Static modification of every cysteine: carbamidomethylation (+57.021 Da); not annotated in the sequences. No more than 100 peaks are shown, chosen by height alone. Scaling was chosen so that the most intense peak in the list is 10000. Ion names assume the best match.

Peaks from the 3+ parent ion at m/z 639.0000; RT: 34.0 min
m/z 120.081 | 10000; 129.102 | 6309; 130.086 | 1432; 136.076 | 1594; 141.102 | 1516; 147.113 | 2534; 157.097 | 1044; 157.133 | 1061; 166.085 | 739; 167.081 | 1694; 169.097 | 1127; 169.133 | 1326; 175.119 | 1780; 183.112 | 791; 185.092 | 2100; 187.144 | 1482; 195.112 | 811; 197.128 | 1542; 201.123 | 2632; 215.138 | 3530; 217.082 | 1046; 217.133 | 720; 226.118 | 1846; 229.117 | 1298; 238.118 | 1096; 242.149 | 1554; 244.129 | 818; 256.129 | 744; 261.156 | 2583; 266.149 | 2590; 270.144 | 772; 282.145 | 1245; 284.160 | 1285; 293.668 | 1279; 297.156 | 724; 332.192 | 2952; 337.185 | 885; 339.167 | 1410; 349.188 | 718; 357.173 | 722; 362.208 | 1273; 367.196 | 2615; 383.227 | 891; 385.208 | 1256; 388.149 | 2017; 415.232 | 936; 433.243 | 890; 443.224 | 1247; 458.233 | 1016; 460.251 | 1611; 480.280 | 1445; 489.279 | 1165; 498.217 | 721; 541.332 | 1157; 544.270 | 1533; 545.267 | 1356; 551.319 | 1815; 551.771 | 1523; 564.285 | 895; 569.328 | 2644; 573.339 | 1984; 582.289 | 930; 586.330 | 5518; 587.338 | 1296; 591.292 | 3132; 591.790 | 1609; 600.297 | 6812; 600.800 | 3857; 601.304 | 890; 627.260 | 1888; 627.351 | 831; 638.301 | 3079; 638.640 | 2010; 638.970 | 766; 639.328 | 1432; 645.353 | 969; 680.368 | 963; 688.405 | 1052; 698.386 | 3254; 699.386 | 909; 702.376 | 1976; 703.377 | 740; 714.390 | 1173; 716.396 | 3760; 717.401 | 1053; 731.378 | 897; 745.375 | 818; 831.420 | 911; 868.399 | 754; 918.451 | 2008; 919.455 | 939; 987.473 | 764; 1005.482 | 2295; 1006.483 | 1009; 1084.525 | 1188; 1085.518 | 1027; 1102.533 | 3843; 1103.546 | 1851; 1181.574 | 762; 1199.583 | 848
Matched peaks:
  147.113 y1 +K
  261.156 y2 +N
  332.192 y3 +A
  460.251 y4 +Q
  573.339 y5 +L
  702.376 y6 +E
  831.420 y7 +E
  918.451 y8 +S
  1005.482 y9 +S
  1102.533 y10 +P
  551.771 y10 2+
  1199.583 y11 +P
  600.297 y11 2+
  169.097 b2 +AP
  256.129 b3 +S
  569.328 b6 +VTL
  716.396 b7 +F
  129.102 y1-H2O
  130.086 y1-NH3
  244.129 y2-NH3
  443.224 y4-NH3
  987.473 y9-H2O
  1084.525 y10-H2O
  1181.574 y11-H2O
  591.292 y11-H2O 2+
  238.118 b3-H2O
  337.185 b4-H2O
  551.319 b6-H2O
  698.386 b7-H2O
  141.102 a2
  541.332 a6
  688.405 a7
  157.097 internal-PS-CO
  167.081 internal-PS-H2O
  183.112 internal-VT-H2O
  185.092 internal-PS
  187.144 internal-TL-CO
  195.112 internal-PP
  197.128 internal-TL-H2O
  201.123 internal-VT
  215.138 internal-TL
  217.082 internal-SE
  242.149 internal-LQ
  266.149 internal-PSV-H2O
  282.145 internal-PPS
  284.160 internal-PSV
  362.208 internal-TLF
  385.208 internal-PSVT
  498.217 internal-PPSSE
  627.260 internal-PPSSEE
  120.081 Imm-F
  591.790 y11-H2O 2+ isotope
  600.800 y11 2+ isotope
  601.304 y11 2+ 2nd isotope
  699.386 b7-H2O isotope
  703.377 y6 isotope
  717.401 b7 isotope
  919.455 y8 isotope
  1006.483 y9 isotope
  1103.546 y10 isotope
Best candidate: APSVTLFPPSSEELQANK
Probability correct: 0.99
Theoretical neutral mass: 1913.9735 Da; Precursor mass error: +2.5 ppm; Matched intensity: 69%; Observed mass: 1913.978 Da

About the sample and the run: organism=Homo sapiens. Sample conditions: material: urine; clinical group: healthy; extract: protein fraction (ultrafiltration retentate, digested); fraction: fraction 3-5; method: LC-MS/MS, Q Exactive. Method used for fragmentation: HCD.